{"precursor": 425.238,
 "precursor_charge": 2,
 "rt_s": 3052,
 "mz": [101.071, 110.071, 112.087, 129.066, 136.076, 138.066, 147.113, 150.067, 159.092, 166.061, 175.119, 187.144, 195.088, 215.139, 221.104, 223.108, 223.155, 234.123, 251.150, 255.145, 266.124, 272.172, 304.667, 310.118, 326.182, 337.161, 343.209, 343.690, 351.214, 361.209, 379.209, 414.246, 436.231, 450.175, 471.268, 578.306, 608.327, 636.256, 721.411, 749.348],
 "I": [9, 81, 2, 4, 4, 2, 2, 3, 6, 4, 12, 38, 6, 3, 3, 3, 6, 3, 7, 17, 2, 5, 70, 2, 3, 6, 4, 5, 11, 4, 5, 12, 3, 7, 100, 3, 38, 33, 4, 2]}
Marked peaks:
| m/z | ion |
|---|---|
| 101.071 | imm Q |
| 110.071 | imm H |
| 112.087 | imm R-NH3 |
| 175.119 | y1 |
| 223.155 | a2 |
| 251.150 | b2 |
| 255.145 | y2-NH3 |
| 272.172 | y2 |
| 351.214 | a3 |
| 379.209 | b3 |
| 471.268 | y4 |
| 578.306 | b5 |
Assignment: HIQAQPR
Probability correct: 80%
Also possible: none

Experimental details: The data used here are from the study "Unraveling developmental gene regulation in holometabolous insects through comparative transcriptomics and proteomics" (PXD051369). Origin (species): Bombyx mori. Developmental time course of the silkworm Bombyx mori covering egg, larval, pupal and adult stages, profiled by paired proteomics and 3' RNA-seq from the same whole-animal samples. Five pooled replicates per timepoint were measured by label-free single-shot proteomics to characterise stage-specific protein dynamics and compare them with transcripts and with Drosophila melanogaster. Protease: trypsin. Which instrument and fragmentation? Orbitrap Exploris 480 and HCD.